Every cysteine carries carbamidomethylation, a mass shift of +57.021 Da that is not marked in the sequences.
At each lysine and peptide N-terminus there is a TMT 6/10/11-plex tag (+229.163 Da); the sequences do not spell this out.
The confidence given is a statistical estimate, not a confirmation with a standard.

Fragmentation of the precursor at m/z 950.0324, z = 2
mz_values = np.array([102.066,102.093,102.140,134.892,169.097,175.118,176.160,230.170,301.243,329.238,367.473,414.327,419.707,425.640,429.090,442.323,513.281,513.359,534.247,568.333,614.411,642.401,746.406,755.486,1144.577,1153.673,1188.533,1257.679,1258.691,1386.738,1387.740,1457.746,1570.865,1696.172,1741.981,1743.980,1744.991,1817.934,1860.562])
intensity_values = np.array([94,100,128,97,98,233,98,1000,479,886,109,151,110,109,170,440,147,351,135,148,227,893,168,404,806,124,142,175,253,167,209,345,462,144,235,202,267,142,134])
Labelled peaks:
175.118 y1
534.247 y4
746.406 y6
1144.577 y10
1257.679 y11
1457.746 y13
329.238 b1
442.323 b2
513.359 b3
642.401 b4
755.486 b5
1153.673 b9
301.243 a1
414.327 a2
614.411 a4
169.097 int(PA)
230.170 intact tag
1258.691 y11 isotope
Potential peptides:
1. VLAELPATELVQACR - 99%
Mods: only the fixed ones
Elemental formula: C80[13C]4H144N21[15N]O25S
Precursor error: +0.2 ppm
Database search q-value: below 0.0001
Source protein: F-box protein 2 (Fbxo2, A0A8I6A9Y7)
Species: Rattus norvegicus
Observed mass: 1898.050 Da

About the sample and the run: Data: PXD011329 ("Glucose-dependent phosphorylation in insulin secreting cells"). Sample: Rattus norvegicus. Sample details: strain: INS-1E; material: cell lysate; medium: Krebs-Ringer bicarbonate HEPES buffer; multiplexed conditions: high glucose 16.7 mM and low glucose 2.5 mM at 5, 30 and 60 min. Proteolytic enzyme: trypsin. MS instrument: LTQ Orbitrap Elite.